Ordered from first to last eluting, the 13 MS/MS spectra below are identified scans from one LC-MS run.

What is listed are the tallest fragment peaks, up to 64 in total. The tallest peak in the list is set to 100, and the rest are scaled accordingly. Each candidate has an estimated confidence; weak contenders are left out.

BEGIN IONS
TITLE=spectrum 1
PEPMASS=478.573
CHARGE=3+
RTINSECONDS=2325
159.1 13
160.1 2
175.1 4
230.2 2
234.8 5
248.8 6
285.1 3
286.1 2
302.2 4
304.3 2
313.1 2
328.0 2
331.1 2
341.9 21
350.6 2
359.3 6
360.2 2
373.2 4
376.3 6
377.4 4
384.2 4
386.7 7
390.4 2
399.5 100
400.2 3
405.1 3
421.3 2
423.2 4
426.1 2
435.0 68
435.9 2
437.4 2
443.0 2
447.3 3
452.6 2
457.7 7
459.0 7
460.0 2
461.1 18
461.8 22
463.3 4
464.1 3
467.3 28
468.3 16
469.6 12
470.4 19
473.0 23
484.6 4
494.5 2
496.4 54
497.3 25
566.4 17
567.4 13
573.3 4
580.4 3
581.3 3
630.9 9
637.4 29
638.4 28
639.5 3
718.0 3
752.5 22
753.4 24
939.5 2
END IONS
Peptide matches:
1. (tmt)-EHWDAVYER [0.99]
Cleavages seen: 8 of 8; Protein's organism: Homo sapiens; Observed mass: 1432.697 Da
Annotation: 159.1 = immonium W | 175.1 = y(1)+ | 248.8 = b(2)++ | 304.3 = y(2)+ | 341.9 = b(3)++ | 359.3 = b(1)+ | 399.5 = b(4)++ | 435.0 = b(5)++ | 467.3 = y(3)+ | 469.6 = y(7)++ | 473.0 = precursor-H2O+++ | 496.4 = b(2)+ | 566.4 = y(4)+ | 637.4 = y(5)+ | 752.5 = y(6)+

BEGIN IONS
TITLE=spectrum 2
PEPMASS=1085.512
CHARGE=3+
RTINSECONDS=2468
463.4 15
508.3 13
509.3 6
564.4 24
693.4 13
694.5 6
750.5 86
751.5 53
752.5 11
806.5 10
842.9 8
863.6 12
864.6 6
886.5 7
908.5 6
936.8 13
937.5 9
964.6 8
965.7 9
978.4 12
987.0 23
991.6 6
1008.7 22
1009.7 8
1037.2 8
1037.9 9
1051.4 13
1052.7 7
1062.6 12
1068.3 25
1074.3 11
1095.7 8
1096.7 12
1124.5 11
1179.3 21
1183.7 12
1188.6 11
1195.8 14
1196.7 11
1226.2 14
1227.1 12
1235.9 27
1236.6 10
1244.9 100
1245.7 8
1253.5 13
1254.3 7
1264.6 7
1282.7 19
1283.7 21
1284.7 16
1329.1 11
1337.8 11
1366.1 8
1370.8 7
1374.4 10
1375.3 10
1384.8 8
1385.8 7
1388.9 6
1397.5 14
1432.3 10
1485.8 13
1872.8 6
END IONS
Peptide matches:
1. (tmt)-DYPSNTTSSTSNSGNETSGSSTIGETSK(tmt) [0.99]
Cleavages seen: 15 of 27; Protein's organism: Homo sapiens; Observed mass: 3253.514 Da
Annotation: 463.4 = y(2)+ | 508.3 = b(2)+ | 564.4 = y(3)+ | 693.4 = y(4)+ | 694.5 = y(4)+ isotope | 750.5 = y(5)+ | 751.5 = y(5)+ isotope | 806.5 = b(5)+ | 863.6 = y(6)+ | 864.6 = y(6)+ isotope | 936.8 = b(16)++ | 964.6 = y(7)+ | 991.6 = b(7)-NH3+ | 1008.7 = b(7)+ | 1009.7 = b(7)+ isotope | 1037.2 = y(19)++ | 1095.7 = b(8)+ | 1124.5 = y(21)++ | 1195.8 = y(10)+ | 1253.5 = b(23)++ | 1283.7 = b(10)+ | 1284.7 = b(10)+ isotope | 1370.8 = b(11)+ | 1374.4 = y(26)++

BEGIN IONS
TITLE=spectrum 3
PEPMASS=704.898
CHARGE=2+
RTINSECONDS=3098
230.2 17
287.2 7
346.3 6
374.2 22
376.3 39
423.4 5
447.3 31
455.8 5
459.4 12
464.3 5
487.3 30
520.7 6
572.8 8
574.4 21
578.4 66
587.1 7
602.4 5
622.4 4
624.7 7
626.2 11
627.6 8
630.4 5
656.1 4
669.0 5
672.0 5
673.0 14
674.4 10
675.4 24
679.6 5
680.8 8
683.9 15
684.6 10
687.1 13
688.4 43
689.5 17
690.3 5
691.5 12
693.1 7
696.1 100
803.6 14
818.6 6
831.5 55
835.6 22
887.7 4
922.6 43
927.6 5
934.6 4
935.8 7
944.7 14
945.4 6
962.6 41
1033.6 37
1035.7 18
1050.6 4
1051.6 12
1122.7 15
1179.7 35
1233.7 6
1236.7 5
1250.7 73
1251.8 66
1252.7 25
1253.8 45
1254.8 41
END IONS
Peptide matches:
1. (tmt)-GSLSQEMAK(tmt) [0.99]
Cleavages seen: 7 of 8; Protein's organism: Homo sapiens; Observed mass: 1407.781 Da
Annotation: 287.2 = b(1)+ | 346.3 = a(2)+ | 374.2 = b(2)+ | 376.3 = y(1)+ | 447.3 = y(2)+ | 459.4 = a(3)+ | 487.3 = b(3)+ | 574.4 = b(4)+ | 578.4 = y(3)+ | 696.1 = precursor-H2O++ | 818.6 = y(5)-NH3+ | 831.5 = b(6)+ | 835.6 = y(5)+ | 922.6 = y(6)+ | 934.6 = a(7)+ | 945.4 = b(7)-NH3+ | 962.6 = b(7)+ | 1033.6 = b(8)+ | 1035.7 = y(7)+ | 1122.7 = y(8)+

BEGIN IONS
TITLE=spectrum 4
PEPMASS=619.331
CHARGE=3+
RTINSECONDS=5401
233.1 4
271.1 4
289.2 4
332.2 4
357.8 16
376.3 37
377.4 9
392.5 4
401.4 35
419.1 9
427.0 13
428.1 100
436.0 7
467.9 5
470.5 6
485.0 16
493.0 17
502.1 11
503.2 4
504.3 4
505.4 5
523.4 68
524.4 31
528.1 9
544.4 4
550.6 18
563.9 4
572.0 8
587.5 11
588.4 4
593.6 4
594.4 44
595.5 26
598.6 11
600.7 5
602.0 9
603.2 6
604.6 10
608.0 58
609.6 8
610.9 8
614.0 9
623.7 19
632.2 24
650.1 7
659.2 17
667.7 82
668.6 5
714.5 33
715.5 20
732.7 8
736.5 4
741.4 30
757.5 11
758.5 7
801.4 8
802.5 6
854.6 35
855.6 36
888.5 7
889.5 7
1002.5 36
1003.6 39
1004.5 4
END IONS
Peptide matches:
1. (tmt)-GPC(cam)AVSSNPYAFK(tmt) [0.99]
Cleavages seen: 9 of 12; Protein's organism: Homo sapiens; Observed mass: 1854.971 Da
Annotation: 357.8 = b(5)++ | 376.3 = y(1)+ | 377.4 = y(1)+ isotope | 401.4 = b(6)++ | 428.1 = y(5)++ | 436.0 = b(7)-H2O++ | 485.0 = y(6)++ | 493.0 = b(8)-H2O++ | 502.1 = b(8)++ | 505.4 = y(2)-H2O+ | 523.4 = y(2)+ | 524.4 = y(2)+ isotope | 544.4 = b(3)+ | 550.6 = b(9)++ | 572.0 = y(8)++ | 594.4 = y(3)+ | 632.2 = b(10)++ | 667.7 = b(11)++ | 714.5 = b(5)+ | 715.5 = b(5)+ isotope | 757.5 = y(4)+ | 801.4 = b(6)+ | 854.6 = y(5)+ | 888.5 = b(7)+ | 1002.5 = b(8)+

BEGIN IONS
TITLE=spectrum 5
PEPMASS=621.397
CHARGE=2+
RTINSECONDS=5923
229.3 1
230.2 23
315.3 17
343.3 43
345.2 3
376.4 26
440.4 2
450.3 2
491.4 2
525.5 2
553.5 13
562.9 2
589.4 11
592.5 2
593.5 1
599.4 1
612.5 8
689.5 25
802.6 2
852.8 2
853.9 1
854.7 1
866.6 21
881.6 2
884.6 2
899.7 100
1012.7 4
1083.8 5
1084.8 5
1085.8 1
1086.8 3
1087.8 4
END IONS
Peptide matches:
1. (tmt)-LPLPTDK(tmt) [0.98]
Cleavages seen: 6 of 6; Protein's organism: Homo sapiens; Observed mass: 1240.779 Da
Annotation: 315.3 = a(1)+ | 343.3 = b(1)+ | 345.2 = y(4)++ | 376.4 = y(1)+ | 440.4 = b(2)+ | 491.4 = y(2)+ | 525.5 = a(3)+ | 553.5 = b(3)+ | 592.5 = y(3)+ | 612.5 = precursor-H2O++ | 689.5 = y(4)+ | 802.6 = y(5)+ | 866.6 = b(6)+ | 881.6 = y(6)-H2O+ | 899.7 = y(6)+

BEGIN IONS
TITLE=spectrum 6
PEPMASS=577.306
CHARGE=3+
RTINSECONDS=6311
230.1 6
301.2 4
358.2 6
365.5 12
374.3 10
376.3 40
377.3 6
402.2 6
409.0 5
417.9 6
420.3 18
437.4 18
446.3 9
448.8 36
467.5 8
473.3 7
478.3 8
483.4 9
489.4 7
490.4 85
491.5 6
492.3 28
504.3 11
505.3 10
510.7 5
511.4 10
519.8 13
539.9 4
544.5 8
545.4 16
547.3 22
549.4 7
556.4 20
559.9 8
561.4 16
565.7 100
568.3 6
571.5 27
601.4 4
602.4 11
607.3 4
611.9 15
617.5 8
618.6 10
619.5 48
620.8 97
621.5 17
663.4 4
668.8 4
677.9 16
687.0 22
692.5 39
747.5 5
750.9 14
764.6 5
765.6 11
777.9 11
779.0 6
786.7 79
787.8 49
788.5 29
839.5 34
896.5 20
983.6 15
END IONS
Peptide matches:
1. (tmt)-SMIMFGSQENK(tmt) [0.99]
Cleavages seen: 8 of 10; Protein's organism: Homo sapiens; Observed mass: 1728.896 Da
Annotation: 374.3 = y(4)++ | 376.3 = y(1)+ | 377.3 = y(1)+ isotope | 417.9 = y(5)++ | 420.3 = a(2)+ or b(5)++ | 437.4 = y(6)-H2O++ | 446.3 = y(6)++ | 448.8 = b(6)++ | 473.3 = y(2)-NH3+ | 483.4 = b(7)-H2O++ | 490.4 = y(2)+ | 491.5 = y(2)+ isotope | 492.3 = b(7)++ | 519.8 = y(7)++ | 547.3 = b(8)-H2O++ | 556.4 = b(8)++ | 561.4 = b(3)+ | 571.5 = precursor-H2O+++ | 601.4 = y(3)-H2O+ | 602.4 = y(3)-NH3+ | 611.9 = b(9)-H2O++ | 619.5 = y(3)+ | 620.8 = b(9)++ | 677.9 = b(10)++ | 692.5 = b(4)+ | 747.5 = y(4)+ | 839.5 = b(5)+ | 896.5 = b(6)+ | 983.6 = b(7)+

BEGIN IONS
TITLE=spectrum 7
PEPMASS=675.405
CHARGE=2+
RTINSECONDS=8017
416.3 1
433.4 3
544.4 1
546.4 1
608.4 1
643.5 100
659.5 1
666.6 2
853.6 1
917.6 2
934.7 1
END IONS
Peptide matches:
1. (tmt)-WQM(ox)LIGK(tmt) [0.90]
Cleavages seen: 2 of 6; Protein's organism: Homo sapiens; Observed mass: 1348.795 Da
Annotation: 433.4 = y(2)+ | 544.4 = b(2)+

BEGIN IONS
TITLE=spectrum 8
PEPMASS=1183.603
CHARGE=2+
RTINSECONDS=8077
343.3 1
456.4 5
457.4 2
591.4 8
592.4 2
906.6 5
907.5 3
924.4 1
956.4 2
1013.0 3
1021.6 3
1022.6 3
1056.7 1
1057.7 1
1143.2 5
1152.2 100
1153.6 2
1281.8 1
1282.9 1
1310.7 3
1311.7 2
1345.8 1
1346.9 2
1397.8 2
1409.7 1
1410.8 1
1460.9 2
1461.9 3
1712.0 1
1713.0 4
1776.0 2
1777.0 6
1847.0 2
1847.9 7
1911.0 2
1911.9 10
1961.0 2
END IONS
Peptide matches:
1. (tmt)-ILPGSM(ox)IVSSDDTVDSTIDR [0.90]
Cleavages seen: 7 of 19; Protein's organism: Homo sapiens; Observed mass: 2365.191 Da
Annotation: 343.3 = b(1)+ | 456.4 = b(2)+ | 457.4 = b(2)+ isotope | 591.4 = y(5)+ | 906.6 = y(8)+ | 1021.6 = y(9)+ | 1022.6 = y(9)+ isotope | 1056.7 = b(8)+ | 1310.7 = y(12)+ | 1311.7 = y(12)+ isotope | 1345.8 = b(11)+ | 1409.7 = y(13)+ | 1410.8 = y(13)+ isotope | 1460.9 = b(12)+ | 1776.0 = b(15)+ | 1911.0 = y(18)+

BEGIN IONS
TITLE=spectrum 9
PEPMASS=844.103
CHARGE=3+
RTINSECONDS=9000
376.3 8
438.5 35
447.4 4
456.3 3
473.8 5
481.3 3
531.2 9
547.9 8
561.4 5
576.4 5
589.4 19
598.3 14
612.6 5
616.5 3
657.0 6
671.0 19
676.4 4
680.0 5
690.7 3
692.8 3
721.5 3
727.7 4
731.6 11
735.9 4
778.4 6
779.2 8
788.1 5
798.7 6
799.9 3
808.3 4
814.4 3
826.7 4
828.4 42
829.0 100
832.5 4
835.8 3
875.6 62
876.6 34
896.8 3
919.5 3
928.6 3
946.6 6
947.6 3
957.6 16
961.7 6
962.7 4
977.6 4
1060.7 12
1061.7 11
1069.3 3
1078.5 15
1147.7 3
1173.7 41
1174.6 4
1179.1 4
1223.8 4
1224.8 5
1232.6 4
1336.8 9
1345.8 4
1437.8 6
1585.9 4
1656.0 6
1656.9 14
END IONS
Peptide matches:
1. (tmt)-EVLNLYVYC(cam)SNAPGC(cam)NAK(tmt) [0.99]
Cleavages seen: 11 of 17; Protein's organism: Homo sapiens; Observed mass: 2529.287 Da
Annotation: 376.3 = y(1)+ | 438.5 = y(6)++ | 447.4 = y(2)+ | 473.8 = y(7)++ | 531.2 = y(8)++ or b(7)++ | 561.4 = y(3)+ | 721.5 = y(4)+ | 778.4 = y(5)+ | 798.7 = b(5)+ | 828.4 = b(12)++ | 875.6 = y(6)+ | 876.6 = y(6)+ isotope | 928.6 = y(7)-H2O+ | 946.6 = y(7)+ | 947.6 = y(7)+ isotope | 961.7 = b(6)+ | 962.7 = b(6)+ isotope | 1060.7 = y(8)+ or b(7)+ | 1069.3 = b(17)-H2O++ | 1078.5 = b(17)++ | 1147.7 = y(9)+ | 1223.8 = b(8)+ | 1656.0 = b(12)+

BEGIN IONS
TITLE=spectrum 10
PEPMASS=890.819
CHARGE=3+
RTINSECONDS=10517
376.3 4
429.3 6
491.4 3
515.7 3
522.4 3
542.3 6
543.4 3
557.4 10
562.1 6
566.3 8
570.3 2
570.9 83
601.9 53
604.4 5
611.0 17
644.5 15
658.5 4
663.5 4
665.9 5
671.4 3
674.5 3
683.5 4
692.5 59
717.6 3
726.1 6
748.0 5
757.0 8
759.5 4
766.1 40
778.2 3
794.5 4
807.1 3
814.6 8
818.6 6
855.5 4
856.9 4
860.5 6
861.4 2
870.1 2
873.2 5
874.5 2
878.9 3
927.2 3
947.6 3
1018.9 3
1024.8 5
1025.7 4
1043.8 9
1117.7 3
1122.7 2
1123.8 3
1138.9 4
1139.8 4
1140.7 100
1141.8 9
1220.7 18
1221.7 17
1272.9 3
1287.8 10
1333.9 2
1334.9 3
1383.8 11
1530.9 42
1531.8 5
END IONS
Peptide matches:
1. (tmt)-SLDITTSTTAYFPPGATLNNK(tmt) [0.99]
Cleavages seen: 12 of 20; Protein's organism: Homo sapiens; Observed mass: 2669.435 Da
Annotation: 376.3 = y(1)+ | 522.4 = y(8)++ | 570.9 = y(9)++ | 601.9 = b(10)-H2O++ | 604.4 = y(3)+ | 611.0 = b(10)++ | 644.5 = y(10)++ | 658.5 = b(4)+ | 683.5 = b(11)-H2O++ | 692.5 = b(11)++ | 717.6 = y(4)+ | 726.1 = y(11)++ | 757.0 = b(12)-H2O++ | 759.5 = b(5)+ | 766.1 = b(12)++ | 814.6 = b(13)++ | 818.6 = y(5)+ | 860.5 = b(6)+ | 861.4 = b(6)+ isotope | 927.2 = b(16)++ | 947.6 = b(7)+ | 1043.8 = y(8)+ | 1122.7 = y(9)-H2O+ | 1123.8 = y(9)-NH3+ | 1140.7 = y(9)+ | 1141.8 = y(9)+ isotope | 1220.7 = b(10)+ | 1221.7 = b(10)+ isotope | 1287.8 = y(10)+ | 1383.8 = b(11)+ | 1530.9 = b(12)+ | 1531.8 = b(12)+ isotope

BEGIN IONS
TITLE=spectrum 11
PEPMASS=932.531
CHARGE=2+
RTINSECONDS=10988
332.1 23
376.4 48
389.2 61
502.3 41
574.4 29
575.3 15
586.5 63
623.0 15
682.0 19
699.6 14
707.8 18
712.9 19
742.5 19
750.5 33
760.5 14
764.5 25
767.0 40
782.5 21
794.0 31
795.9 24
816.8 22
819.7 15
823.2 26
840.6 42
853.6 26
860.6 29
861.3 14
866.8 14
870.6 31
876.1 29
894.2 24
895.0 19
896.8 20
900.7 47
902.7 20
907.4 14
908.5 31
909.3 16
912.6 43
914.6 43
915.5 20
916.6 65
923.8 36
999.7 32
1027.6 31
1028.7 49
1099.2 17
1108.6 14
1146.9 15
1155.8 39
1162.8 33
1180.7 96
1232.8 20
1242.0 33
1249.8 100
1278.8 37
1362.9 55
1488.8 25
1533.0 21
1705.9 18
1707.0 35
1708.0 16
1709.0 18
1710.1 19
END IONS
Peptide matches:
1. (ac)-AAFGLLSYEQRPLK(tmt) [0.99]
Cleavages seen: 12 of 13; Protein's organism: Homo sapiens; Observed mass: 1863.047 Da
Annotation: 332.1 = b(3)+ | 376.4 = y(1)+ | 389.2 = b(4)+ | 502.3 = b(5)+ | 586.5 = y(3)+ | 682.0 = y(9)++ | 742.5 = y(4)+ | 767.0 = y(11)++ | 840.6 = y(12)++ | 853.6 = y(5)-NH3+ | 870.6 = y(5)+ | 876.1 = y(13)++ | 923.8 = precursor-H2O++ | 999.7 = y(6)+ | 1162.8 = y(7)+ | 1232.8 = y(8)-NH3+ | 1249.8 = y(8)+ | 1278.8 = b(11)+ | 1362.9 = y(9)+ | 1488.8 = b(13)+ | 1533.0 = y(11)+

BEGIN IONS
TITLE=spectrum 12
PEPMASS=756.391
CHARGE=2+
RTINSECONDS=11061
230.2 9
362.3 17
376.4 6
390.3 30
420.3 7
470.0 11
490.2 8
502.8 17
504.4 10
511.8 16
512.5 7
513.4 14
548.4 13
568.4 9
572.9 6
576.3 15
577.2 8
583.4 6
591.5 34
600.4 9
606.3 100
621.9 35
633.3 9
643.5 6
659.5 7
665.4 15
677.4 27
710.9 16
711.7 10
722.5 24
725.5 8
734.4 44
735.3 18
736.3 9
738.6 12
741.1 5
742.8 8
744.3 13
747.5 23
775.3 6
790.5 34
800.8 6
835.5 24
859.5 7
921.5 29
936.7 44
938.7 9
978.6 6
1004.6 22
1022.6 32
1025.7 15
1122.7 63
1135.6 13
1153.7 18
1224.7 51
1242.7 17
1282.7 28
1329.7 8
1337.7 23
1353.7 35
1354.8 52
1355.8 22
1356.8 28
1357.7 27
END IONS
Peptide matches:
1. (tmt)-C(cam)WTLMTMAIR [0.99]
Cleavages seen: 9 of 9; Protein's organism: Homo sapiens; Observed mass: 1510.767 Da
Annotation: 362.3 = a(1)+ | 390.3 = b(1)+ | 490.2 = y(4)+ | 548.4 = a(2)+ | 576.3 = b(2)+ | 591.5 = y(5)+ | 659.5 = b(3)-H2O+ | 677.4 = b(3)+ | 722.5 = y(6)+ | 747.5 = precursor-H2O++ | 790.5 = b(4)+ | 835.5 = y(7)+ | 921.5 = b(5)+ | 936.7 = y(8)+ | 1004.6 = b(6)-H2O+ | 1022.6 = b(6)+ | 1122.7 = y(9)+ | 1135.6 = b(7)-H2O+ | 1153.7 = b(7)+ | 1224.7 = b(8)+ | 1337.7 = b(9)+

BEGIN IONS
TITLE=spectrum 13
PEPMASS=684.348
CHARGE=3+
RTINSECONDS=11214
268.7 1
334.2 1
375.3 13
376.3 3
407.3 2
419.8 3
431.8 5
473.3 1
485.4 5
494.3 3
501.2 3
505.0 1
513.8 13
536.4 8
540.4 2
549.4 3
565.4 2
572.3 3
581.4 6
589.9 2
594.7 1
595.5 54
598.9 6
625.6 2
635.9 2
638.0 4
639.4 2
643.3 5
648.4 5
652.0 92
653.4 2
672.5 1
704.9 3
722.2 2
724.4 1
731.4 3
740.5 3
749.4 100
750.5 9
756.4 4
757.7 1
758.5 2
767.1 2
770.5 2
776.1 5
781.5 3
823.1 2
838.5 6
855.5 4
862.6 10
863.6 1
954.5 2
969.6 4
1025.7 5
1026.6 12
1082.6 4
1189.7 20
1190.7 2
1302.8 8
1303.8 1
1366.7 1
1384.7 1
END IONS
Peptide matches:
1. (tmt)-YFLQGMGYIPSASMTR [0.99]
Cleavages seen: 10 of 15; Protein's organism: Homo sapiens; Observed mass: 2050.022 Da
Annotation: 375.3 = y(7)++ | 431.8 = y(8)++ | 494.3 = y(4)+ | 540.4 = b(2)+ | 565.4 = y(5)+ | 595.5 = b(8)++ | 652.0 = b(9)++ | 653.4 = b(3)+ | 731.4 = y(7)-H2O+ | 749.4 = y(7)+ | 750.5 = y(7)+ isotope | 756.4 = y(14)++ | 781.5 = b(4)+ | 838.5 = b(5)+ | 862.6 = y(8)+ | 863.6 = y(8)+ isotope | 969.6 = b(6)+ | 1025.7 = y(9)+ | 1026.6 = b(7)+ | 1082.6 = y(10)+ | 1189.7 = b(8)+ | 1190.7 = b(8)+ isotope | 1302.8 = b(9)+ | 1303.8 = b(9)+ isotope

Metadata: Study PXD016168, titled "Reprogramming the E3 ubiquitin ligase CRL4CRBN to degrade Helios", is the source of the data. The sample under study is from Homo sapiens. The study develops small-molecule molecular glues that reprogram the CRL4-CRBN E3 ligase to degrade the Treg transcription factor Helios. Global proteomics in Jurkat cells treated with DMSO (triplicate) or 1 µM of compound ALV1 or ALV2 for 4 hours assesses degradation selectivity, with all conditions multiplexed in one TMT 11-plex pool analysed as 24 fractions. Conditions of this sample: run type: fraction series; strain: Jurkat; material: cells; health: T-cell acute lymphoblastic leukemia cell line; time: 4 hours; tmt channels: vehicle (DMSO) x3, ALV1 1 µM, ALV2 1 µM; fraction: 18. Protease: trypsin. Acquired on Orbitrap Fusion Lumos with CID. Fragment m/z values are accurate only to about 0.5.